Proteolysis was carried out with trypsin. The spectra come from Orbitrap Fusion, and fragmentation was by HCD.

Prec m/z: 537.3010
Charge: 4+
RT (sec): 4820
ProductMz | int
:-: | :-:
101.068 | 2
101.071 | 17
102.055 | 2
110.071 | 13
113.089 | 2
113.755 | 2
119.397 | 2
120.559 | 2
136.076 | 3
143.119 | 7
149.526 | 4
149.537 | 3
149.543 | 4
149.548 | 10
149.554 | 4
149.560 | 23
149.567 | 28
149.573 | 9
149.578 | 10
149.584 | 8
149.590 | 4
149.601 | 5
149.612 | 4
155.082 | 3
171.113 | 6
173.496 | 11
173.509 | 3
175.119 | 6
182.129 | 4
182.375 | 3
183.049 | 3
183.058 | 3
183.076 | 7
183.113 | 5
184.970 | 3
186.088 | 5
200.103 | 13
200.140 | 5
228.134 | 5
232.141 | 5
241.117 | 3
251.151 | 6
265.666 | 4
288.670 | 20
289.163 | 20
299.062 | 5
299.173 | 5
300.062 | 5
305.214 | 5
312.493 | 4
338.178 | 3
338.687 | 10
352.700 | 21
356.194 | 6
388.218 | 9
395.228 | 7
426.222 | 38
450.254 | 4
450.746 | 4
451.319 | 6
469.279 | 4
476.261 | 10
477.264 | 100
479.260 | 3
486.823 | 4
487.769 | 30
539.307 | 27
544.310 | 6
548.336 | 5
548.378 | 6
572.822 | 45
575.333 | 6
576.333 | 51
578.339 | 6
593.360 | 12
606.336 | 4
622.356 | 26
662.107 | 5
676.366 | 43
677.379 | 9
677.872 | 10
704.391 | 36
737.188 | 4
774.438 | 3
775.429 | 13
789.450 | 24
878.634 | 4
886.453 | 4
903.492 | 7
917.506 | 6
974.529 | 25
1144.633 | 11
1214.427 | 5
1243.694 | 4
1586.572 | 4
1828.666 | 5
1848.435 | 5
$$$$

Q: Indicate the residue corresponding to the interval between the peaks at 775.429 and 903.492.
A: Here the gap is 128.063, a match for glutamine (Q) with its residue mass of 128.059.

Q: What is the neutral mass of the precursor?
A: 2145.175 Da, from (m/z − 1.00728) × 4.

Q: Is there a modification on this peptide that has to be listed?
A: The answer is yes: a TMTpro tag on the N-terminus.

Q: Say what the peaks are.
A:
| m/z | ion |
|---|---|
| 175.12 | y1+ +R |
| 232.14 | y2+ +G |
| 289.16 | y3+ +G |
| 426.22 | y4+ +H |
| 539.31 | y5+ +L |
| 676.37 | y6+ +H |
| 338.69 | y6++ |
| 789.45 | y7+ +L |
| 395.23 | y7++ |
| 917.51 | y8+ +Q |
| 974.53 | y9+ +G |
| 487.77 | y9++ |
| 544.31 | y10++ +L |
| 1144.63 | y11+ +G |
| 572.82 | y11++ |
| 1243.69 | y12+ +V |
| 622.36 | y12++ |
| 477.26 | b2+ +(+304.21)-GD |
| 576.33 | b3+ +V |
| 704.39 | b4+ +Q |
| 775.43 | b5+ +A |
| 903.49 | b6+ +Q |
| 450.75 | y8-NH3++ |
| 479.26 | y9-NH3++ |
| 677.87 | y13-NH3++ |
| 886.45 | b6-NH3+ |
| 548.34 | a3+ |
| 143.12 | int GL-CO |
| 171.11 | int GL |
| 186.09 | int GQ |
| 200.10 | int QA |
| 200.14 | int VQ-CO |
| 228.13 | int VQ |
| 251.15 | int LH |
| 299.17 | int VQA |
| 356.19 | int AQVG |
| 101.07 | imm(Q) |
| 110.07 | imm(H) |
| 305.21 | whole tag |

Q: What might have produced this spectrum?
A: (+304.21)-GDVQAQVGLGQLHLHGGR
Match confidence: near certain, 99%

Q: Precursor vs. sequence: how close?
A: That is an error of +1.0 ppm, since the calculated m/z is 537.3005.

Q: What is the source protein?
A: Protein sel-1 homolog 1 (Sel1l, Q9Z2G6), residues 367 to 384.

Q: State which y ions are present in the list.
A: y1, y2, y3, y4, y5, y6, y7, y8, y9, y10, y11 and y12.

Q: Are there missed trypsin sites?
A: Zero missed sites.